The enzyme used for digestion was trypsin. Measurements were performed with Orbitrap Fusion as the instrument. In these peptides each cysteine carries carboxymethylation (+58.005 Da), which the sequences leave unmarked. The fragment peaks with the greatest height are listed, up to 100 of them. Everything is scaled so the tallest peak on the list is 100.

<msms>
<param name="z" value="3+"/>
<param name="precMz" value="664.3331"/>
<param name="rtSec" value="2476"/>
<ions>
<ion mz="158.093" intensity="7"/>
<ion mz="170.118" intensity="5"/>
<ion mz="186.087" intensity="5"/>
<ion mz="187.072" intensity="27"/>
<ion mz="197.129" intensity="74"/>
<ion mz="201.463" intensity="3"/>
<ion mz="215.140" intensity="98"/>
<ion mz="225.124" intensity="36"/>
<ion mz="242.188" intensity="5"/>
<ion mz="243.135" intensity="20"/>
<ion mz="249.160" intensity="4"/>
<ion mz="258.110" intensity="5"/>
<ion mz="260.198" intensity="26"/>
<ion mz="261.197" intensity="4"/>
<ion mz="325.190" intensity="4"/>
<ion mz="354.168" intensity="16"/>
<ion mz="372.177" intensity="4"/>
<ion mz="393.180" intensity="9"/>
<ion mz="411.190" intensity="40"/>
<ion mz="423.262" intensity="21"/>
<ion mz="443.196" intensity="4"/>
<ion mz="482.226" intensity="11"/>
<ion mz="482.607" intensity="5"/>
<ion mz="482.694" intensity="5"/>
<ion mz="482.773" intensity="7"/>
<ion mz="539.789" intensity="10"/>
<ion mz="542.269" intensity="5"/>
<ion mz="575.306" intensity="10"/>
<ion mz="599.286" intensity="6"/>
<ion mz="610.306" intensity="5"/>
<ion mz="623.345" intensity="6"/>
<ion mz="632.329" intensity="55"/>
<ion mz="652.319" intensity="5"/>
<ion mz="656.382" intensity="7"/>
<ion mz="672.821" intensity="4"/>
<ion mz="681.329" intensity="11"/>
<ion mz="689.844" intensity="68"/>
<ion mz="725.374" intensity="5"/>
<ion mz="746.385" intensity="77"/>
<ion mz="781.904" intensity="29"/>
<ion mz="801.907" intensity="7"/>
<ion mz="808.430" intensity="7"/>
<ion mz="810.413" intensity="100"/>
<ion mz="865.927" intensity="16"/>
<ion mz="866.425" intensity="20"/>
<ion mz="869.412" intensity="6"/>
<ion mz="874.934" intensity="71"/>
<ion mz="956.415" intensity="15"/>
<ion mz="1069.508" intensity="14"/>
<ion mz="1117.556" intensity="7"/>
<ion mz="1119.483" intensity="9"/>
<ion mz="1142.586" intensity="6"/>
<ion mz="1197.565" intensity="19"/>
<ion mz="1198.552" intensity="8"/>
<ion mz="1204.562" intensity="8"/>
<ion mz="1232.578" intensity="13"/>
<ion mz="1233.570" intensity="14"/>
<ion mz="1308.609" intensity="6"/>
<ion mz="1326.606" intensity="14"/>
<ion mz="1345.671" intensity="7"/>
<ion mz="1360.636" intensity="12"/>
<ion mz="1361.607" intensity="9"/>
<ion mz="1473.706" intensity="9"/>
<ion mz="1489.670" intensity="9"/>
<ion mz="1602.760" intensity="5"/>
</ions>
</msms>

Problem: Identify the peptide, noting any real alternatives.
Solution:
1) ELEGALDNANRANAEYLK: secure, 99%

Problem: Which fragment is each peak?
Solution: 158.093 int NA-CO, 186.087 int NA, 187.072 int EG, 215.140 a2, 225.124 b2-H2O, 242.188 y2-H2O, 243.135 b2, 258.110 int EGA, 260.198 y2, 354.168 b3-H2O, 372.177 b3, 411.190 b4-H2O, 423.262 y3, 482.226 b5-H2O, 539.789 y9++, 575.306 y10++, 623.345 y5, 632.329 y11++, 681.329 y12-NH3++, 689.844 y12++, 746.385 y13++, 781.904 y14++, 801.907 y15-NH3++, 808.430 y7, 810.413 y15++, 865.927 y16-H2O++, 866.425 y16-NH3++, 874.934 y16++